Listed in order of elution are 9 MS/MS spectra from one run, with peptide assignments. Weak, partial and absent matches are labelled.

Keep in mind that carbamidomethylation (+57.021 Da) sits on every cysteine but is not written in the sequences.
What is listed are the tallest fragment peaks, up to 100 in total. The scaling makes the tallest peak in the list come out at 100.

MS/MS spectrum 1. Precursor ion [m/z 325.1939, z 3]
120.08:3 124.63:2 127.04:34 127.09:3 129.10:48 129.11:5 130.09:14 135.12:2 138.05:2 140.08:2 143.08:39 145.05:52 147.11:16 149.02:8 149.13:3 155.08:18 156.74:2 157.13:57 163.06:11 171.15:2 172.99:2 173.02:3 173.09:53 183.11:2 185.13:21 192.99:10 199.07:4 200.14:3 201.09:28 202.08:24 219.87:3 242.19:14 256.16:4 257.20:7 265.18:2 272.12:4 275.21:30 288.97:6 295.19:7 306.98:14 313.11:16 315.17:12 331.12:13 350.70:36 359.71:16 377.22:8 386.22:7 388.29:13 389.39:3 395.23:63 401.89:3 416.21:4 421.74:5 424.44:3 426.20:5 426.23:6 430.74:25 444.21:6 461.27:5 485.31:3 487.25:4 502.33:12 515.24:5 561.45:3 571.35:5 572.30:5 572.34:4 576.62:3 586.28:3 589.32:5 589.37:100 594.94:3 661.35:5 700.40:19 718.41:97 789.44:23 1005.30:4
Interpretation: LAAESNLKK, very high
Calculated mass: 972.5604 Da | Protein's organism: Candida albicans
Peak labels:
y1-H2O 129.10
y1-NH3 130.09
internal AA 143.08
y1 147.11
a2 157.13
internal AE-CO 173.09
b2 185.13
internal AE 201.09
internal SN 202.08
internal LK 242.19
b3 256.16
y2-H2O 257.20
internal AAE 272.12
y2 275.21
y5++ 295.19
internal ESN-H2O 313.11
internal SNL 315.17
internal ESN 331.12
y6-H2O++ 350.70
y6++ 359.71
y7-H2O++ 386.22
y3 388.29
y7++ 395.23
y8-H2O++ 421.74
y8++ 430.74
internal ESNL 444.21
y4-NH3 485.31
y4 502.33
y5-H2O 571.35
y5-NH3 572.34
b6 586.28
y5 589.37
y6-H2O 700.40
y6 718.41
y7 789.44

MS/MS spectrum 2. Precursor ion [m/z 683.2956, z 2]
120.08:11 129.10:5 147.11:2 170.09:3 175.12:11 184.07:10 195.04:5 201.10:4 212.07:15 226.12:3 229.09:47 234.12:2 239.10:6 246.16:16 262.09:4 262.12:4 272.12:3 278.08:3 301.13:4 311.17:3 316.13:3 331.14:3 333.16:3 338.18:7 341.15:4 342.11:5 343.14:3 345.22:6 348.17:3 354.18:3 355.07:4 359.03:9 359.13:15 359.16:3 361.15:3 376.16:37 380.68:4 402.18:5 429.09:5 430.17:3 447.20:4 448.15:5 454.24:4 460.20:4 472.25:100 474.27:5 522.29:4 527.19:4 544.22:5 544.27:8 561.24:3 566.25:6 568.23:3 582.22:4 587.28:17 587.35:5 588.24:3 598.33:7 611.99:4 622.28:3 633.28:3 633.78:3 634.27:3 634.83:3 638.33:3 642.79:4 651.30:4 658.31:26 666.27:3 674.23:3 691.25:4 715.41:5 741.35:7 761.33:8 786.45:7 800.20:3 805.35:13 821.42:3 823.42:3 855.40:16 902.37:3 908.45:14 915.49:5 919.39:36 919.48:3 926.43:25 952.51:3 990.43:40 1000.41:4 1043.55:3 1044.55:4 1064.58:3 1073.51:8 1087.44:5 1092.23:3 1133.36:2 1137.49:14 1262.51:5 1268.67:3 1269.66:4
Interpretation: NNFANM(+15.99)ADPEAR, very high
Calculated mass: 1364.5779 Da | Protein's organism: Candida albicans
Peak labels:
Imm-F 120.08
y1 175.12
a2 201.10
b2-NH3 212.07
b2 229.09
internal NF-CO 234.12
y2 246.16
internal NM(+15.99) 262.09
internal NF 262.12
internal NFA 333.16
a3 348.17
b3-NH3 359.13
b3 376.16
b4-NH3 430.17
b4 447.20
internal NM(+15.99)AD 448.15
y4-H2O 454.24
y8++ 460.20
y4 472.25
b5-NH3 544.22
b5 561.24
y5 587.28
precursor-CH4SO++ 651.30
y6 658.31
b6-NH3 691.25
y7-CH4SO 741.35
y7 805.35
y8-CH4SO 855.40
y8-NH3 902.37
y8 919.39
y9-CH4SO 926.43
y9 990.43
y10-CH4SO 1073.51
y10 1137.49

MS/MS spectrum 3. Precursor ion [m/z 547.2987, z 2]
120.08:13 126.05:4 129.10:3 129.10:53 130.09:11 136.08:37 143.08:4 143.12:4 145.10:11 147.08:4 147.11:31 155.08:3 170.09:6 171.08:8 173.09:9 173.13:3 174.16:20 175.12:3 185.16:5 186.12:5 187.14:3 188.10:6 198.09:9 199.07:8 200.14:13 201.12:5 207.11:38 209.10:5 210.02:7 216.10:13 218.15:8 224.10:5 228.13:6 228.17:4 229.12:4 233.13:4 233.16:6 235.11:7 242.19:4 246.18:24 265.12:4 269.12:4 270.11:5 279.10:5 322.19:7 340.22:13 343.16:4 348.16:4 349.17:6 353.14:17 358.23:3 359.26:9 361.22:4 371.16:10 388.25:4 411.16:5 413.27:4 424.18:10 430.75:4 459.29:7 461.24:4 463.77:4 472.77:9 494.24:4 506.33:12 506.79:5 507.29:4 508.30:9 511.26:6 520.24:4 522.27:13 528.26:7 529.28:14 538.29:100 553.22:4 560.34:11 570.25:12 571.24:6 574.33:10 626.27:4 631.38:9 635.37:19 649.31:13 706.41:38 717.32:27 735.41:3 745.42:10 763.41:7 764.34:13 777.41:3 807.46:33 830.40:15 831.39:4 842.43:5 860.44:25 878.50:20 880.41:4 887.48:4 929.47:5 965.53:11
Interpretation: QSATAEFIVK, very high
Calculated mass: 1092.5815 Da | Protein's organism: Candida albicans
Peak labels:
Imm-F 120.08
y1-H2O 129.10
y1-NH3 130.09
internal AT-CO 145.10
y1 147.11
internal AT-H2O 155.08
internal AT 173.09
a2 188.10
b2-H2O 198.09
b2-NH3 199.07
b2 216.10
y2-H2O 228.17
y2 246.18
b3-H2O 269.12
b3-NH3 270.11
internal AEF 348.16
y3 359.26
b4-NH3 371.16
y8-H2O++ 430.75
internal AEFI 461.24
y4 506.33
precursor-H2O++ 538.29
b6-H2O 570.25
b6-NH3 571.24
y5 635.37
y6 706.41
b7-H2O 717.32
y7 807.46
b8-H2O 830.40
b8-NH3 831.39
y8 878.50
b9-H2O 929.47
y9 965.53

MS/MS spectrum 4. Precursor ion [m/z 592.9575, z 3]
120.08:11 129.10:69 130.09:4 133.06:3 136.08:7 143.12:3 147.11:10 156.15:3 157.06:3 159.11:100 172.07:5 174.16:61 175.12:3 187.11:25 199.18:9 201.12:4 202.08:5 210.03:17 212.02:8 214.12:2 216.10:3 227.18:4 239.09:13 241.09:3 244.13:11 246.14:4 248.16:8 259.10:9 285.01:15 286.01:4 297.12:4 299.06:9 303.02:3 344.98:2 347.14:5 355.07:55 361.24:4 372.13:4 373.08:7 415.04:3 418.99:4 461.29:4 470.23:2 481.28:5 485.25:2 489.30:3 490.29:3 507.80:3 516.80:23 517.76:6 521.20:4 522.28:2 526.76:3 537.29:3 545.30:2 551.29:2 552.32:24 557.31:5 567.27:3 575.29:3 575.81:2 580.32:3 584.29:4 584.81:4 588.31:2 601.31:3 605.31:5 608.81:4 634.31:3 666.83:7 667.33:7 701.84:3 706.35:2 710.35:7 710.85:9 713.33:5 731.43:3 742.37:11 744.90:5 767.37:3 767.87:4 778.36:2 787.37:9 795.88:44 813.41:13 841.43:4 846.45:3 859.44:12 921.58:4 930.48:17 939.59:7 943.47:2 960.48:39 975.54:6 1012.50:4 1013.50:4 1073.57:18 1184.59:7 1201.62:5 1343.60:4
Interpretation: SVGNSMQIFAHDELTK, very high
Calculated mass: 1775.8512 Da | Protein's organism: Candida albicans
Peak labels:
Imm-F 120.08
y1-H2O 129.10
y1-NH3 130.09
y1 147.11
a2 159.11
b2 187.11
internal GNS-H2O 241.09
b3 244.13
y2 248.16
internal GNS 259.10
internal SMQ 347.14
y3 361.24
y4 490.29
y9++ 537.29
y10++ 601.31
y5 605.31
y11++ 666.83
y11++ M+1 667.33
y12-NH3++ 701.84
y12++ 710.35
y12++ M+1 710.85
y6 742.37
y13++ 767.37
y13++ M+1 767.87
y14-NH3++ 787.37
y14++ 795.88
y7 813.41
y8 960.48
y9 1073.57
y10-NH3 1184.59
y10 1201.62

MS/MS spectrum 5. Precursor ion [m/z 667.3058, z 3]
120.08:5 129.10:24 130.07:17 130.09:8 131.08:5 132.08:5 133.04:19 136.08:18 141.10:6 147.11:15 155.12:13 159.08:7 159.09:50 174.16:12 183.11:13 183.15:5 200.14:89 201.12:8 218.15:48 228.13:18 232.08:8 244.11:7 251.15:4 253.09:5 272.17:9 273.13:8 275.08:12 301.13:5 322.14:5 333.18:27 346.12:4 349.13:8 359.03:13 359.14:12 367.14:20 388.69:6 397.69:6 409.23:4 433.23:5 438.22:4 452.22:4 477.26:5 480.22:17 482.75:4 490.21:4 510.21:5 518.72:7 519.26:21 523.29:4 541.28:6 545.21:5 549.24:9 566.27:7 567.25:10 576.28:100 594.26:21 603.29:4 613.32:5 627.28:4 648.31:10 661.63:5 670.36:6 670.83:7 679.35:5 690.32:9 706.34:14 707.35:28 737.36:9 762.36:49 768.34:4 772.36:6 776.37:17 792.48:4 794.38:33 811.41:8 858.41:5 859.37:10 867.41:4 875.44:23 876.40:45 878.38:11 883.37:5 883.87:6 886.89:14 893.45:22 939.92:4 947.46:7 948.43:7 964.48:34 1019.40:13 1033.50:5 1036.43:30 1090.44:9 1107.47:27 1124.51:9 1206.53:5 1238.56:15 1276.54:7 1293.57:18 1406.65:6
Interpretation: NINDHISVACNWGWDAK, very high
Calculated mass: 1998.9006 Da | Protein's organism: Candida albicans
Peak labels:
y1-H2O 129.10
y1-NH3 130.09
Imm-C(cam) 133.04
y1 147.11
Imm-W 159.09
a2 200.14
y2-NH3 201.12
y2 218.15
b2 228.13
internal AC 232.08
internal WG 244.11
internal HI 251.15
internal DH 253.09
internal NW-CO 273.13
internal CN 275.08
internal NW 301.13
y3 333.18
internal ACN 346.12
internal GWD 359.14
internal NDH 367.14
b7-H2O++ 388.69
b7++ 397.69
b8-H2O++ 438.22
internal INDH 480.22
b9++ 482.75
y8-NH3++ 510.21
y8++ 518.72
y4 519.26
internal WGWD 545.21
a5 566.27
y5 576.28
b5 594.26
precursor-NH3+++ 661.63
a6 679.35
b6-NH3 690.32
b6 707.35
y6 762.36
y13++ 772.36
b7-H2O 776.37
b7 794.38
y7-NH3 859.37
b8-H2O 875.44
y7 876.40
y15-NH3++ 878.38
b15-NH3++ 883.37
b15-NH3++ M+1 883.87
y15++ 886.89
b8 893.45
b9-NH3 947.46
b9 964.48
y8-NH3 1019.40
y8 1036.43
y9-NH3 1090.44
y9 1107.47
b10 1124.51
y10 1206.53
b11 1238.56
y11-NH3 1276.54
y11 1293.57
y12 1406.65

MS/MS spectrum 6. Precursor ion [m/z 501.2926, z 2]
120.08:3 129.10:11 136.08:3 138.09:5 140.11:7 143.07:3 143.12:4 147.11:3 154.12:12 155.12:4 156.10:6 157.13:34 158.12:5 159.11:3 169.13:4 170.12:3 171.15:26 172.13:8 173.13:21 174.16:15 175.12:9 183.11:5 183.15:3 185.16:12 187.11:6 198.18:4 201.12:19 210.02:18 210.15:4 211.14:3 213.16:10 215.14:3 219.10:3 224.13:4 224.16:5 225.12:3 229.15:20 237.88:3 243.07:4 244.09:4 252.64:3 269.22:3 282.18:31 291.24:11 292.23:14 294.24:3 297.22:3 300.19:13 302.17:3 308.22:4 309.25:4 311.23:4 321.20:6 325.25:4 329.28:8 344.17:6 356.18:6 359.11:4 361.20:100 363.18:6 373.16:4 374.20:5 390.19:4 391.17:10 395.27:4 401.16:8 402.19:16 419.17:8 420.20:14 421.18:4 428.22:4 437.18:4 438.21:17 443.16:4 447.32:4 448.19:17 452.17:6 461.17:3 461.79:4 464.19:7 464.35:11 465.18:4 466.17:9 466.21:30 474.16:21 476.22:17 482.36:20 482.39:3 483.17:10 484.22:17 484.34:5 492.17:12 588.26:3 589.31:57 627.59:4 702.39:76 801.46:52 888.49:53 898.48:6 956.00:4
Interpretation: LSVLLDWR, very high
Calculated mass: 1000.5706 Da | Protein's organism: Candida albicans
Peak labels:
internal SV-CO 159.11
a2 173.13
y1 175.12
b2-H2O 183.11
internal VL-CO 185.16
internal SV 187.11
b2 201.12
internal VL 213.16
b3-H2O 282.18
b3 300.19
y2-NH3 344.17
y2 361.20
b4-H2O 395.27
y3 476.22
y4 589.31
y5 702.39
y6 801.46
y7 888.49

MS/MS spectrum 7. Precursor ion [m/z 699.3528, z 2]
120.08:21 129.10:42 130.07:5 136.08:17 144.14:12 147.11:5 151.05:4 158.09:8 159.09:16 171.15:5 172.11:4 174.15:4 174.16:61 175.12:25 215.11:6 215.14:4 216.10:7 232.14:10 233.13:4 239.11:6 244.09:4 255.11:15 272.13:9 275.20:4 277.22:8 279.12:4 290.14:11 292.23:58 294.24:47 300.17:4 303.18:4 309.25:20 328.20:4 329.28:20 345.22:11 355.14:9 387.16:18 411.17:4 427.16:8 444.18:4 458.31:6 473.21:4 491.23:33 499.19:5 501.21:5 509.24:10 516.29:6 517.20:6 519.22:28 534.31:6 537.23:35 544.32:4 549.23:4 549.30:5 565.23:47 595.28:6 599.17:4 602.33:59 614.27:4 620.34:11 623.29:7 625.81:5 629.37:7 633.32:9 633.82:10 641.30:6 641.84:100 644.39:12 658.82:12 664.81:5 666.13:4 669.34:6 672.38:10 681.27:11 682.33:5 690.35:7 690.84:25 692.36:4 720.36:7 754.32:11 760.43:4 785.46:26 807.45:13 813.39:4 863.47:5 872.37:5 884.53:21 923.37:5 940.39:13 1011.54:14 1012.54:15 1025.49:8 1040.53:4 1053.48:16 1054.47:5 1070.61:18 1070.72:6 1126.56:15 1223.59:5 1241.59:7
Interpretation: DRDGFYWILGR, very high
Calculated mass: 1396.6888 Da
Peak labels:
Imm-F 120.08
Imm-Y 136.08
y1-NH3 158.09
Imm-W 159.09
y1 175.12
y2-NH3 215.11
y2 232.14
b2-NH3 255.11
b2 272.13
y3-NH3 328.20
y3 345.22
b3 387.16
b4-NH3 427.16
b4 444.18
y4 458.31
y10-NH3++ 633.32
y10-NH3++ M+1 633.82
y10++ 641.84
y5 644.39
precursor-H2O++ 690.35
precursor-NH3++ 690.84
b6 754.32
y6 807.45
b7-NH3 923.37
b7 940.39
y8 1011.54
y8 M+1 1012.54
a8 1025.49
b8 1053.48
y9 1126.56
b10 1223.59

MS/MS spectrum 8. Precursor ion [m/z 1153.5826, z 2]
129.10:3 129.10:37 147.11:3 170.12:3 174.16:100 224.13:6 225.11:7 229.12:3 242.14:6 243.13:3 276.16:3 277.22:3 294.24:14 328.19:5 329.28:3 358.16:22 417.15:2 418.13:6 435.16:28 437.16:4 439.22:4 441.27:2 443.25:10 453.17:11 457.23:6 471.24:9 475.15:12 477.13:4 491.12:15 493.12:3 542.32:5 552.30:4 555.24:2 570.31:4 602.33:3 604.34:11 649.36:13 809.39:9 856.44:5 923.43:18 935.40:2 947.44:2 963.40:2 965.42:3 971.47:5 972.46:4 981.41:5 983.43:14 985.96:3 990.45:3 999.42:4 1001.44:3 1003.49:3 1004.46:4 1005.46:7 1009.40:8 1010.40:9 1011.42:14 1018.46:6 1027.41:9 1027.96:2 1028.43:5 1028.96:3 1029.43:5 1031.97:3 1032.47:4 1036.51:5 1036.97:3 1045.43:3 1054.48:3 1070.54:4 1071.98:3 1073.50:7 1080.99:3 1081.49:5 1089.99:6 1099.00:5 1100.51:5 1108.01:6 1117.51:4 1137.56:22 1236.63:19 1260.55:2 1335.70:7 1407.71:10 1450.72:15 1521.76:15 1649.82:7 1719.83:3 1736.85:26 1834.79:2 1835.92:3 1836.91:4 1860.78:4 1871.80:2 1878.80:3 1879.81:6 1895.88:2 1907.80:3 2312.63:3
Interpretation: LEDLVSQADVVTINCPLYEK, moderate; LEDLVSQADVVTLNCPLYEK, very low
Leucine and isoleucine cannot be told apart here.
Peak labels for the first candidate:
y1-H2O 129.10
y1 147.11
b2 243.13
y2 276.16
internal DLV 328.19
b3 358.16
y3 439.22
a4 443.25
internal EDLV 457.23
b4 471.24
a5 542.32
y4 552.30
b5 570.31
y5 649.36
y6 809.39
b8 856.44
y7 923.43
b9 971.47
y8 1036.51
b10 1070.54
y9 1137.56
y10 1236.63
y11 1335.70
y12 1450.72
y13 1521.76
y14 1649.82
y15-NH3 1719.83
y15 1736.85
y16 1835.92

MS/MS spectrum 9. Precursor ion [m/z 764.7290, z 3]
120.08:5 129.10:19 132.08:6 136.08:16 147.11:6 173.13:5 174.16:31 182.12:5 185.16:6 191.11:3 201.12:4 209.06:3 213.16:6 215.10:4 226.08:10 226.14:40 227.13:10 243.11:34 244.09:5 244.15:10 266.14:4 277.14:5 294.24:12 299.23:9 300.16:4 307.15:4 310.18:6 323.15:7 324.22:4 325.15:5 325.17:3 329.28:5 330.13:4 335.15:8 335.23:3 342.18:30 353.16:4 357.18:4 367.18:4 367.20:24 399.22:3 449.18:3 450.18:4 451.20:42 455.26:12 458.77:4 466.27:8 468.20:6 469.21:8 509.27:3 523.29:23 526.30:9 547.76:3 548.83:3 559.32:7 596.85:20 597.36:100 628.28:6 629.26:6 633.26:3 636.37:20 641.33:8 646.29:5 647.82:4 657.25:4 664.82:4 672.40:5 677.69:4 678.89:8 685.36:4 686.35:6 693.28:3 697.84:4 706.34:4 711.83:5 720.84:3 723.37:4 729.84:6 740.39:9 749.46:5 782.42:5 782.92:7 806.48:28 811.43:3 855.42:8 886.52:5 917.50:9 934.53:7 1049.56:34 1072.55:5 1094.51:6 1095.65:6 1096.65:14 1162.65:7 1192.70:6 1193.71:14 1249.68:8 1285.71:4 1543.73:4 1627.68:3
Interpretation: NQVLADVDSTSIDQGILGVGYK, very high
Calculated mass: 2291.1645 Da | Protein's organism: Candida albicans
Peak labels:
y1-H2O 129.10
Imm-Y 136.08
y1 147.11
b2-NH3 226.08
b2 243.11
internal LAD 300.16
y2 310.18
b3-NH3 325.15
internal DVD 330.13
b3 342.18
internal IDQ 357.18
y3 367.20
internal VLAD 399.22
b4 455.26
y4 466.27
b5-NH3 509.27
y5 523.29
b5 526.30
y6 636.37
b6 641.33
b7-NH3 723.37
b7 740.39
y7 749.46
y8 806.48
b8 855.42
y9-NH3 917.50
y9 934.53
y10 1049.56
y11 1162.65
y12 1249.68
b15 1543.73

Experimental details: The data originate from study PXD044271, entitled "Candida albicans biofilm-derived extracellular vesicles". The sample material stems from Candida albicans. Biofilm EVs (20 µg protein) lysed in SDS with sonication, TCA precipitated, SP3 bead cleanup, DTT/IAA, Trypsin/Lys-C digestion; nanoLC (PepMap C18) coupled to Q Exactive, data-dependent MS/MS, Mascot search against Swiss-Prot Fungi. Experimental condition: strain: SC5314; material: biofilm-derived extracellular vesicles; medium: RPMI 1640 with HEPES; time: 48 h biofilm growth. Cleavage enzyme: trypsin. The instrument in this experiment was Q Exactive HF.